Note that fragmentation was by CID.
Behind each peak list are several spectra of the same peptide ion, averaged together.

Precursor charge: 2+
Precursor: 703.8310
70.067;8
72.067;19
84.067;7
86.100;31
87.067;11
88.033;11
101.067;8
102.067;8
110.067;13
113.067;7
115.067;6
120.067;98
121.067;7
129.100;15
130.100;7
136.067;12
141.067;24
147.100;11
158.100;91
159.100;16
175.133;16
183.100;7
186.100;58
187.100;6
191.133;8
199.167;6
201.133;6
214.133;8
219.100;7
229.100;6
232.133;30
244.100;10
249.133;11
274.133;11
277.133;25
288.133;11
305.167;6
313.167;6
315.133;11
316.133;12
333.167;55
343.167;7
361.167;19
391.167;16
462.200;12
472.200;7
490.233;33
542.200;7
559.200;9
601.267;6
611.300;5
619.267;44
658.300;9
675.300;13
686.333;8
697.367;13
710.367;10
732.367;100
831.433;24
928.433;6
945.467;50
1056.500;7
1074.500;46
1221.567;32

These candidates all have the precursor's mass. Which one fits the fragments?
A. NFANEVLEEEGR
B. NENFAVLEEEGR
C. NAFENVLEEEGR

C = NAFENVLEEEGR. In terms of matched b and y ions, the counts are 8 for A, 7 for B and 12 for C.

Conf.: 99%
Ions assigned:
mz,ion
232.133,y2
490.233,y4
619.267,y5
732.367,y6
831.433,y7
945.467,y8
1074.500,y9
1221.567,y10
611.300,y10++
333.167,b3
462.200,b4
675.300,b6
214.133,y2-H2O
343.167,y3-H2O
472.200,y4-H2O
601.267,y5-H2O
928.433,y8-NH3
1056.500,y9-H2O
315.133,b3-H2O
316.133,b3-NH3
559.200,b5-NH3
658.300,b6-NH3
305.167,a3
391.167,int. FEN